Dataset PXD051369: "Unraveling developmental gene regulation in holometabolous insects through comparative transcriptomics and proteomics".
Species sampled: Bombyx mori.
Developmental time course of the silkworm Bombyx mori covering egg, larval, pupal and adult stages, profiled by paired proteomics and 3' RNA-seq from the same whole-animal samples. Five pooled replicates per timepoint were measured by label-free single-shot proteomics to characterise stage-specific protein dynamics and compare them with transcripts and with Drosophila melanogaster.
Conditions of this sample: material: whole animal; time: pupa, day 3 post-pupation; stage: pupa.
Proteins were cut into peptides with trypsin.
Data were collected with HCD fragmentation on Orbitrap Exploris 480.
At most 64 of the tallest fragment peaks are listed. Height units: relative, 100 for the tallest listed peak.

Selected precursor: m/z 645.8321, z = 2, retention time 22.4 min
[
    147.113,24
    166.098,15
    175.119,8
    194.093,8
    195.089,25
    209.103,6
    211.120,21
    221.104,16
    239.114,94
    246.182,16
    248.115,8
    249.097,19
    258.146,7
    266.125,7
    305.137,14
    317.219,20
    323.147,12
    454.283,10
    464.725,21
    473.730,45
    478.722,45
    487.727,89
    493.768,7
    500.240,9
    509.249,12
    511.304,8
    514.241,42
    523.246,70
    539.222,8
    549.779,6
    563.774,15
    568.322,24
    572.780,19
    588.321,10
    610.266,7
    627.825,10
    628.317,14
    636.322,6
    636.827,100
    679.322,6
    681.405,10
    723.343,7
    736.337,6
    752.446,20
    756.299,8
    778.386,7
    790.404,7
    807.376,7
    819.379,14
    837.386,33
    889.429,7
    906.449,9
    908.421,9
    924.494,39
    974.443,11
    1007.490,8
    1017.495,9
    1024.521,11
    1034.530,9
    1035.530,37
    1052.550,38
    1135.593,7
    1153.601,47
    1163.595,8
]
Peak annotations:
147.113 y1+ +K
246.182 y2+ +V
317.219 y3+ +A
454.283 y4+ +H
511.304 y5+ +G
568.322 y6+ +G
681.405 y7+ +L
752.446 y8+ +A
924.494 y10+ +GD
1052.550 y11+ +Q
1153.601 y12+ +T
239.114 b2+ +HT
539.222 b5+ +QGD
610.266 b6+ +A
723.343 b7+ +L
837.386 b9+ +GG
974.443 b10+ +H
487.727 b10++
523.246 b11++ +A
572.780 b12++ +V
1034.530 y11-H2O+
1035.530 y11-NH3+
1135.593 y12-H2O+
221.104 b2-H2O+
819.379 b9-H2O+
478.722 b10-H2O++
514.241 b11-H2O++
563.774 b12-H2O++
211.120 a2+
636.827 precursor-H2O++
195.089 GH internal
209.103 HA internal
266.125 GHA internal
323.147 GGHA internal
Top hit: HTQGDALGGHAVK [high, 99%]
Molecular formula: C54H87N19O18 | Bond coverage: 11 of 12 | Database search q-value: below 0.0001 | Protein: Cathepsin B (Q9BLI9) | Organism: Bombyx mori